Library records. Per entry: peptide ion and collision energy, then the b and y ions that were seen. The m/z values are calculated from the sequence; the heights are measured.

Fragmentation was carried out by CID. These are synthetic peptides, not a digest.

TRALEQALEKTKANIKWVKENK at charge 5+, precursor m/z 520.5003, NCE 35
147.11 1 y1+
165.10 1 b3++
173.44 4 y4+++
258.16 17 b2+
261.16 24 y2+
268.49 2 y6+++
286.16 18 b5++
309.18 4 y5++
311.18 6 y7+++
329.19 20 b3+
348.88 3 y8+++
350.19 18 b6++
385.71 23 b7++
386.89 8 y9+++
390.20 12 y3+
402.22 20 y6++
410.57 20 y10+++
414.57 16 b11+++
442.25 83 b8++
442.28 83 b4+
457.26 12 b12+++
466.27 21 y7++
480.94 12 b13+++
486.95 28 y12+++
506.77 77 b9++
522.81 2 y8++
529.65 38 y13+++
571.32 100 b5+
579.84 22 y9++
599.35 46 b16+++
615.35 31 y10++
617.36 32 y5+
621.35 18 b11++
661.38 18 b17+++
679.40 13 y11++
685.39 20 b12++
694.40 21 b18+++
699.38 37 b6+
719.74 10 y18+++
729.92 14 y12++
737.10 7 b19+++
757.43 3 y19+++
770.42 39 b7+
780.11 7 b20+++
793.97 12 y13++
803.44 25 y6+
834.48 5 b15++
858.49 8 y14++
883.50 4 b8+
898.52 4 b16++
915.04 4 y15++
931.54 4 y7+
950.55 2 y16++
1012.54 6 b9+
1014.58 2 y17++
1105.14 1 b19++
1140.64 1 b10+
1158.66 1 y9+
1229.70 1 y10+

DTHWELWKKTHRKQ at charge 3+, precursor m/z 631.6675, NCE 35
216.14 1 y3++
217.08 1 b2+
275.17 2 y2+
335.14 2 b5++
335.19 2 y5++
354.14 7 b3+
391.68 1 b6++
399.24 8 y6++
431.27 3 y3+
463.29 4 y7++
540.22 5 b4+
548.76 2 b8++
556.33 7 y8++
568.33 14 y4+
612.81 23 b9++
612.87 23 y9++
663.34 3 b10++
669.26 28 b5+
669.38 28 y5+
677.39 24 y10++
731.86 2 b11++
770.43 100 y11++
782.35 5 b6+
797.47 9 y6+
809.92 2 b12++
838.96 15 y12++
873.96 11 b13++
889.48 1 y13++
925.57 1 y7+
968.43 5 b7+
1096.52 2 b8+
1111.65 1 y8+
1224.62 1 b9+
1224.73 1 y9+
1325.66 1 b10+
1462.72 1 b11+

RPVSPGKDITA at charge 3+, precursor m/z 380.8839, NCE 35
177.12 1 b3++
191.10 2 y2+
220.63 2 b4++
254.16 8 b2+
269.16 1 b5++
274.16 1 y5++
297.67 2 b6++
304.19 1 y3+
351.20 100 y7++
353.23 12 b3+
361.72 2 b7++
394.71 3 y8++
419.21 1 y4+
419.23 1 b8++
440.26 36 b4+
444.25 10 y9++
475.77 9 b9++
526.30 72 b10++
547.31 1 y5+
594.34 1 b6+
604.33 3 y6+
701.38 7 y7+
722.43 1 b7+
788.41 1 y8+
837.46 1 b8+

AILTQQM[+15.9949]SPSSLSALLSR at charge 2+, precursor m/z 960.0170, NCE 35
298.21 2 b3+
375.24 27 y3+
399.26 5 b4+
488.32 23 y4+
527.32 5 b5+
559.31 18 y11++
559.36 18 y5+
646.39 63 y6+
655.38 8 b6+
696.86 9 y13++
759.47 17 y7+
760.89 10 y14++
802.41 29 b7+
811.41 67 y15++
846.50 22 y8+
867.96 51 y16++
889.44 22 b8+
924.50 2 y17++
933.54 8 y9+
986.50 1 b9+
1030.59 100 y10+
1073.53 6 b10+
1117.62 79 y11+
1160.56 4 b11+
1264.66 47 y12+
1273.65 19 b12+
1360.68 10 b13+
1392.72 38 y13+
1431.71 8 b14+
1520.77 10 y14+
1544.80 19 b15+
1621.82 6 y15+
1657.88 19 b16+
1734.91 1 y16+
1744.91 5 b17+

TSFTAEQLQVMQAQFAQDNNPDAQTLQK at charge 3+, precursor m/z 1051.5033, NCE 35
309.18 1 y5++
336.16 2 b3+
344.70 3 y6++
388.26 6 y3+
437.20 4 b4+
489.30 17 y4+
508.24 9 b5+
564.79 1 y10++
617.36 12 y5+
622.30 2 y11++
637.28 12 b6+
686.33 23 y12++
688.40 24 y6+
721.85 16 y13++
765.34 5 b7+
795.38 34 y14++
803.43 12 y7+
859.41 27 y15++
878.43 25 b8+
894.93 32 y16++
900.48 64 y8+
958.96 60 y17++
1006.48 42 b9+
1014.52 55 y9+
1024.48 100 y18++
1074.01 23 y19++
1105.55 40 b10+
1128.56 19 y10+
1138.04 23 y20++
1194.58 23 y21++
1236.59 22 b11+
1243.59 21 y11+
1258.61 23 y22++
1323.13 13 y23++
1358.65 11 y24++
1364.65 20 b12+
1371.65 22 y12+
1435.69 25 b13+
1442.69 14 y13+
1482.71 4 y26++
1563.75 15 b14+
1589.76 9 y14+
1710.82 9 b15+
1717.81 1 y15+
1781.85 2 b16+
1788.85 1 y16+
1909.91 3 b17+
1916.91 1 y17+

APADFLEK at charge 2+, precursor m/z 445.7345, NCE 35
147.11 3 y1+
169.10 20 b2+
240.13 5 b3+
268.66 1 y4++
276.16 3 y2+
355.16 6 b4+
361.69 4 y6++
502.23 2 b5+
536.31 15 y4+
615.31 3 b6+
651.33 25 y5+
722.37 100 y6+
744.36 8 b7+
819.42 17 y7+

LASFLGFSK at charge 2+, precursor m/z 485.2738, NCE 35
147.11 1 y1+
185.13 23 b2+
234.14 3 y2+
272.16 5 b3+
349.70 1 y6++
381.21 2 y3+
393.21 4 y7++
419.23 3 b4+
428.73 1 y8++
438.23 18 y4+
532.31 7 b5+
551.32 11 y5+
589.33 1 b6+
698.39 10 y6+
736.40 2 b7+
785.42 100 y7+
823.43 1 b8+
856.46 7 y8+

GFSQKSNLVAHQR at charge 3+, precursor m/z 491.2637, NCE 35
152.09 1 y2++
175.12 3 y1+
205.10 7 b2+
220.62 8 y3++
256.14 11 y4++
292.13 4 b3+
303.18 11 y2+
305.67 10 y5++
318.16 1 b6++
362.22 3 y6++
375.18 2 b7++
419.24 2 y7++
420.19 3 b4+
431.72 8 b8++
440.24 35 y3+
462.75 14 y8++
511.27 100 y4+
516.78 1 b10++
526.80 18 y9++
548.28 2 b5+
585.31 6 b11++
590.83 18 y10++
610.34 27 y5+
634.35 96 y11++
635.31 15 b6+
649.34 3 b12++
707.88 1 y12++
723.43 3 y6+
749.36 9 b7+
837.47 1 y7+
862.44 28 b8+
924.50 2 y8+
961.51 4 b9+
1032.55 2 b10+
1052.60 1 y9+
1169.61 1 b11+

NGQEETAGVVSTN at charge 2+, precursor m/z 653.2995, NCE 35
234.11 5 y2+
300.13 1 b3+
321.14 27 y3+
420.21 61 y4+
429.17 4 b4+
519.28 6 y5+
558.22 16 b5+
576.30 18 y6+
647.34 1 y7+
659.26 1 b6+
730.30 19 b7+
748.38 20 y8+
787.32 4 b8+
877.43 5 y9+
886.39 100 b9+
985.46 70 b10+
1006.47 1 y10+
1072.49 7 b11+
1173.54 10 b12+
1191.55 1 y12+